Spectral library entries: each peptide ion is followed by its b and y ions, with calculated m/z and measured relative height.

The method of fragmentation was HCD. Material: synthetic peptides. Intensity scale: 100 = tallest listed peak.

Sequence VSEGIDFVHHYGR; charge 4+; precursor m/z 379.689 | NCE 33
(1030.485, 7) = y_8+
(915.458, 4) = y_7+
(768.390, 14) = y_6+
(671.315, 3) = b_12++
(669.322, 58) = y_5+
(665.320, 1) = y_11++
(600.799, 9) = y_10++
(572.288, 2) = y_9++
(532.263, 100) = y_4+
(515.746, 25) = y_8++
(458.233, 16) = y_7++
(395.204, 51) = y_3+
(384.699, 18) = y_6++
(373.172, 9) = b_4+
(344.167, 2) = y_8+++
(335.164, 74) = y_5++
(305.824, 1) = y_7+++
(266.635, 25) = y_4++
(256.802, 1) = y_6+++
(232.140, 17) = y_2+
(198.106, 1) = y_3++
(187.108, 13) = b_2+
(175.119, 16) = y_1+

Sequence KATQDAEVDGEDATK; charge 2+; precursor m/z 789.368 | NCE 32
(1449.634, 49) = y_14+
(1431.623, 18) = b_14+
(1378.597, 49) = y_13+
(1330.576, 21) = b_13+
(1277.549, 25) = y_12+
(1259.539, 40) = b_12+
(1149.491, 61) = y_11+
(1144.512, 11) = b_11+
(1034.464, 76) = y_10+
(963.427, 37) = y_9+
(958.448, 51) = b_9+
(843.421, 38) = b_8+
(834.384, 47) = y_8+
(744.352, 45) = b_7+
(735.316, 63) = y_7+
(630.273, 19) = b_12++
(620.289, 100) = y_6+
(544.273, 45) = b_5+
(434.225, 46) = y_4+
(429.246, 21) = b_4+
(319.198, 59) = y_3+
(301.187, 32) = b_3+
(248.160, 64) = y_2+
(200.139, 24) = b_2+
(147.113, 40) = y_1+

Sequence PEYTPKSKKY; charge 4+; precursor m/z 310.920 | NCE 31
(750.451, 8) = y_6+
(653.398, 24) = y_5+
(525.303, 25) = y_4+
(438.271, 5) = y_3+
(426.253, 7) = y_7++
(390.166, 23) = b_3+
(375.729, 62) = y_6++
(327.203, 17) = y_5++
(310.176, 35) = y_2+
(263.155, 5) = y_4++
(250.822, 10) = y_6+++
(227.103, 100) = b_2+
(182.081, 29) = y_1+